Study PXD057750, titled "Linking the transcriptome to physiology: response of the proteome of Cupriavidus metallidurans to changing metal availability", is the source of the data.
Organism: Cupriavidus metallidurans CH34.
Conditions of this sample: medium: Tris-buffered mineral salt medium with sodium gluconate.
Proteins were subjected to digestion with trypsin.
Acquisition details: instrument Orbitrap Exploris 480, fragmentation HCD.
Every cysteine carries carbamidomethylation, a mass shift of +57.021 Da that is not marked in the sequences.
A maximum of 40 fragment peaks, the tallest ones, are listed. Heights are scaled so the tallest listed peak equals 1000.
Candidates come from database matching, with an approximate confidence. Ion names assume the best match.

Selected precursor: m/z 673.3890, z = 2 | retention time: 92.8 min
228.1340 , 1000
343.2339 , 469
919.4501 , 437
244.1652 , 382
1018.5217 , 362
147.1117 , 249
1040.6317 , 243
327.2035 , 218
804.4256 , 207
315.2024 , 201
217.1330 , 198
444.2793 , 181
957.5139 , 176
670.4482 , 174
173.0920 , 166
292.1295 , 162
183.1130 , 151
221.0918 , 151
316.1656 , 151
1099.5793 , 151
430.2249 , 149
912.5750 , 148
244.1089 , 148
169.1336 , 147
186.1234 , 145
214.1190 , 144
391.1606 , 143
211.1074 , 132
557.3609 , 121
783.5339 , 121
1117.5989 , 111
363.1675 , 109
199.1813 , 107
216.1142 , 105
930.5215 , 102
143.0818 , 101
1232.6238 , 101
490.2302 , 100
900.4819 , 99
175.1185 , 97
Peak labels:
mz,ion
147.11,y1 +K
343.23,y3 +PV
444.28,y4 +T
557.36,y5 +L
670.45,y6 +I
783.53,y7 +I
912.58,y8 +E
1040.63,y10 +GA
143.08,b2 +AA
363.17,b4 +YG
292.13,internal AYG
Sequences that fit:
1. AAYGAEIILTPVK 99%
Mods: none; Error: -1.4 ppm; Explained intensity: 26%; Bond coverage: 10 of 12; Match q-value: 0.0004; Organism: Cupriavidus metallidurans; Observed mass: 1344.763 Da; Termini: one end was not made by the enzyme; Stretches of unproven order: P11-V12